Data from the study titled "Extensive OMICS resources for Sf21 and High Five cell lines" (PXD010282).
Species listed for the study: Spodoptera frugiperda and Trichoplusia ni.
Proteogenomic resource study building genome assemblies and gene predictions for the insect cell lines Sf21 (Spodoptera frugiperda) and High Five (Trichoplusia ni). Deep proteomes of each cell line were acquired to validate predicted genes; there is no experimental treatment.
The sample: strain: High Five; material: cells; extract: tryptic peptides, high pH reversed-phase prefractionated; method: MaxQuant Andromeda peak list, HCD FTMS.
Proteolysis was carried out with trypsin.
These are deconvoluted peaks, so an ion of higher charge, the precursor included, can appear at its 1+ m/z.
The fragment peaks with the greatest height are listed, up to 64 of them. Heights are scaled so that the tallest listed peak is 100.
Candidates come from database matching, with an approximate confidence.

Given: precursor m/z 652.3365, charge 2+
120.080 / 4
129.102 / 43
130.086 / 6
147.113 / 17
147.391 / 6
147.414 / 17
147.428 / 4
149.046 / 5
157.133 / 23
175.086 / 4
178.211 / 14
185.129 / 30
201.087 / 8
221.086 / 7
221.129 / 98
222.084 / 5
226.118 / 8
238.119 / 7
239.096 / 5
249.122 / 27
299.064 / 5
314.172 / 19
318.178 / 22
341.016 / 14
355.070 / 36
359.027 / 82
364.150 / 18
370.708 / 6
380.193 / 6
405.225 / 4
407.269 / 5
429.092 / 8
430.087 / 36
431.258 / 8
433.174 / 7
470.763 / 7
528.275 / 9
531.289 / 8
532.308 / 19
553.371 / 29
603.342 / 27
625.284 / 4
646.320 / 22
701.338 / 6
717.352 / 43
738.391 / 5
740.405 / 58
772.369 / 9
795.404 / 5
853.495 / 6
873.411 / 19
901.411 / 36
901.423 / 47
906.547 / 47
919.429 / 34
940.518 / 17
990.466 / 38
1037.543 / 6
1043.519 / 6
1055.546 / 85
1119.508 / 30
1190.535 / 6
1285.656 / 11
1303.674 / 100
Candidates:
  TFDSLHATIGNK (confidence 0.99)
Elemental formula: C57H90N16O19
Calculated mass: 1302.6568 Da
Explained intensity: 39%
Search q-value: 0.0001
Observed mass: 1302.658 Da
Residues whose order the peaks leave open: T1-F2
Peak assignments: y1 at 147.11, y3 at 318.18, y4 at 431.26, y5 at 532.31, y6 at 603.34, y7 at 740.41, y7²⁺ at 370.71, y8 at 853.50, y9 at 940.52, y9²⁺ at 470.76, y10 at 1055.55, y10²⁺ at 528.28, b2 at 249.12, b3 at 364.15, b6 at 701.34, b7 at 772.37, b8 at 873.41, b10 at 1043.52, y1-H2O at 129.10, y1-NH3 at 130.09, y10-H2O at 1037.54, b4-H2O at 433.17, a2 at 221.13, imm F at 120.08